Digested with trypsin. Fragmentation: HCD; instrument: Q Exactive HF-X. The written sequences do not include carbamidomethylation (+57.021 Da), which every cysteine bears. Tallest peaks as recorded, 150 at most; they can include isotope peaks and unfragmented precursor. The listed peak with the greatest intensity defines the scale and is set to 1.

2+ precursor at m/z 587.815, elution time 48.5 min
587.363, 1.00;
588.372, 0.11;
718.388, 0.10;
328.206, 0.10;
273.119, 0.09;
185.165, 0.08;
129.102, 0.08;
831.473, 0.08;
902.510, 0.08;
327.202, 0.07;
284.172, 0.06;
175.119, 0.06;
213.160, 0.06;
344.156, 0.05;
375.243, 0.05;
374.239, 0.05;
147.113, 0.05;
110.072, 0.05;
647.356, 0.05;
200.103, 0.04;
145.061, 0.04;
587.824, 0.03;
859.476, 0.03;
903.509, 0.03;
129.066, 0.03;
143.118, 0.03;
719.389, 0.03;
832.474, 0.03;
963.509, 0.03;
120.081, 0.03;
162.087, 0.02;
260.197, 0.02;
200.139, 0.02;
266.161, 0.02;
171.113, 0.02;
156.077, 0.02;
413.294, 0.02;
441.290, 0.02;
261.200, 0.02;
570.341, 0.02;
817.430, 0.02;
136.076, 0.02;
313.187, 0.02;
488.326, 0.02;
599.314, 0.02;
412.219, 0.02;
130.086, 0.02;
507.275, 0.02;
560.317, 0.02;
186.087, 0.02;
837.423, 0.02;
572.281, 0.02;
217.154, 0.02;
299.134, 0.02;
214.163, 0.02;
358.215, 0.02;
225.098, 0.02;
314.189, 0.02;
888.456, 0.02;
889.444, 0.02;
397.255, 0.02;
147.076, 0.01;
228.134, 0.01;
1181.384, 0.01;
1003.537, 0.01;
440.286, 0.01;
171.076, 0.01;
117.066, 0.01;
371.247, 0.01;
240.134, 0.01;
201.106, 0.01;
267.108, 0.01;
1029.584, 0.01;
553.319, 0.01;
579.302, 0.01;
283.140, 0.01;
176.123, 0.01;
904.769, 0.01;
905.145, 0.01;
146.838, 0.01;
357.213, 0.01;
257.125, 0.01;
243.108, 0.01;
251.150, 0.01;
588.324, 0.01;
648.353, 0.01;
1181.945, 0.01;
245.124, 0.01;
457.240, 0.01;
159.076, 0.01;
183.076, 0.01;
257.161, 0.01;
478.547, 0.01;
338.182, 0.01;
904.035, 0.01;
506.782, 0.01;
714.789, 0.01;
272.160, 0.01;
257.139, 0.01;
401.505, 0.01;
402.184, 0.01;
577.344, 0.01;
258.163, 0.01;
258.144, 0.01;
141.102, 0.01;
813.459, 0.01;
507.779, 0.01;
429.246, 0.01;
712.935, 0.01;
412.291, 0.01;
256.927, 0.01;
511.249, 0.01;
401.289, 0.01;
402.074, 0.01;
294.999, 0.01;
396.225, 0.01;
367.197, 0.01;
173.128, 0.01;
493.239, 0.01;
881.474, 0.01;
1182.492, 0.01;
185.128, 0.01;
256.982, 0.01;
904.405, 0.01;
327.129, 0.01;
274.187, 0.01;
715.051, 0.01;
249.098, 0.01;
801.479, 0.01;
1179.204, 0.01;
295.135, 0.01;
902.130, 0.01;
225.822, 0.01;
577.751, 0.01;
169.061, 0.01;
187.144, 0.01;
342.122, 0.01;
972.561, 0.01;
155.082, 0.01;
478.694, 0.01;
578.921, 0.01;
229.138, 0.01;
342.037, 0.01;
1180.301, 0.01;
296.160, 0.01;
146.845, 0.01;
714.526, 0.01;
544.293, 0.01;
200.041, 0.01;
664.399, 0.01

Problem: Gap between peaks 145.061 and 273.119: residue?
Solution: The match is glutamine (Q): gap 128.058, residue mass 128.059.

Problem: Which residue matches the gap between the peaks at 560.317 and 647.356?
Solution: Between the peaks lies a gap of 87.039, matching serine (S), for which the residue mass is 87.032.

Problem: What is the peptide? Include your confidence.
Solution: SGQALASYLHK (99%)

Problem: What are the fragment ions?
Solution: 147.11 = y1, 284.17 = y2, 397.26 = y3, 560.32 = y4, 647.36 = y5, 718.39 = y6, 831.47 = y7, 902.51 = y8, 544.29 = y10++, 145.06 = b2, 273.12 = b3, 344.16 = b4, 457.24 = b5, 129.10 = y1-H2O, 130.09 = y1-NH3, 266.16 = y2-H2O, 813.46 = y7-H2O, 506.78 = y9-H2O++, 507.28 = y9-NH3++, 327.13 = b4-NH3, 511.25 = b6-NH3, 117.07 = a2, 245.12 = a3, 429.25 = a5, 579.30 = precursor-NH3++, 257.13 = int. GQA, 272.16 = int. LAS, 313.19 = int. QAL, 110.07 = imm. H, 136.08 = imm. Y, 507.78 = y9-NH3++ M+1, 648.35 = y5 M+1, 719.39 = y6 M+1, 832.47 = y7 M+1, 903.51 = y8 M+1